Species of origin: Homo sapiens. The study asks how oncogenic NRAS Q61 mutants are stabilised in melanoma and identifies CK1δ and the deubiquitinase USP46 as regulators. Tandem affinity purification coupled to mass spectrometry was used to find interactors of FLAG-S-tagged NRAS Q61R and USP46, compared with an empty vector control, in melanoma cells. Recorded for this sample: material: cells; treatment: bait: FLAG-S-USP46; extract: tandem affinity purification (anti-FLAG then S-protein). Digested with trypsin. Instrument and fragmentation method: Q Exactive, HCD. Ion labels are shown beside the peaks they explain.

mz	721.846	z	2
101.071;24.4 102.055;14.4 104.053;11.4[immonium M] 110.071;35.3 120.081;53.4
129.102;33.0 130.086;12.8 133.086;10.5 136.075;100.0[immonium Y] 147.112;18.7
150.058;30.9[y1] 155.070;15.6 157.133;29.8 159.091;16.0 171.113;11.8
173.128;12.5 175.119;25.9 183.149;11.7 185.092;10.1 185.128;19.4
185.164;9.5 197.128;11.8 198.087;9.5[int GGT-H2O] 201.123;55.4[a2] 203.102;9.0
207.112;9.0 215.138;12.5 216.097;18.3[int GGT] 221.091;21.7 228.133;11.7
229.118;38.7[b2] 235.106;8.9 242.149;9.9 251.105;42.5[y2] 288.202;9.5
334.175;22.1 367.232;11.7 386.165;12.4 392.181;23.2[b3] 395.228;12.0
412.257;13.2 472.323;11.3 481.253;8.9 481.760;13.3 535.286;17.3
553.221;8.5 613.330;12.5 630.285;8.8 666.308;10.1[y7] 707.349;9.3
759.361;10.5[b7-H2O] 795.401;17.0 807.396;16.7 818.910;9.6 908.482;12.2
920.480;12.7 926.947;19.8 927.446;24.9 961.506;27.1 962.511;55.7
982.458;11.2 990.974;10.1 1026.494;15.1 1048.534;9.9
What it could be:
  DLYANTVLSGGTTM (leaning, 80%)